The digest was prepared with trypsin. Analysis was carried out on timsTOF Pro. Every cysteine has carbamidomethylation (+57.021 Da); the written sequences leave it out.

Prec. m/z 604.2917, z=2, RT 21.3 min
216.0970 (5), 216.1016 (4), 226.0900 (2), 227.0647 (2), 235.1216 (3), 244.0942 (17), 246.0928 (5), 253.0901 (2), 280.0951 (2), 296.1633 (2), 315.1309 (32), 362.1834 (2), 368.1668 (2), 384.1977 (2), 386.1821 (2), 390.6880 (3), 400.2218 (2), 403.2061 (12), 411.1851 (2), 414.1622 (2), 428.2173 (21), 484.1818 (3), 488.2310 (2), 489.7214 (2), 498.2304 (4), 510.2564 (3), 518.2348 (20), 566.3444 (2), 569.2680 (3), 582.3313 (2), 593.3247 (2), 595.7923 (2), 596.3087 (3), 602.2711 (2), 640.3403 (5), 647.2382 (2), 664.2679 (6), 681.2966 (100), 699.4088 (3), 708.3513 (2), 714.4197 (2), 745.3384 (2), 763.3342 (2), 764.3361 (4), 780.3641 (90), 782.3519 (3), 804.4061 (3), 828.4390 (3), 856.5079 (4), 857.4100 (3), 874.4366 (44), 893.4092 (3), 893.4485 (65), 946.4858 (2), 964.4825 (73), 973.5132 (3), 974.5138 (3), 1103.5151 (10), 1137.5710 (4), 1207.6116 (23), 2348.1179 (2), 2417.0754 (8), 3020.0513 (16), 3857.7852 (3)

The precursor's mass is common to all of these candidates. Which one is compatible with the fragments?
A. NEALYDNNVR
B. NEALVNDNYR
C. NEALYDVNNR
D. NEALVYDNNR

NEALVYDNNR, listed as D. b and y ion matches: 7 for A, 8 for B, 8 for C and 10 for D.

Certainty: 0.99
Fragment annotation:
  216.10 a2
  227.06 b2-NH3
  244.09 b2
  315.13 b3
  386.18 y3-NH3
  390.69 y6²⁺
  400.22 a4
  403.21 y3
  411.19 b4-NH3
  428.22 b4
  510.26 b5-NH3
  518.23 y4
  664.27 y5-NH3
  681.30 y5
  763.33 y6-NH3
  780.36 y6
  893.45 y7
  946.49 y8-H2O
  964.48 y8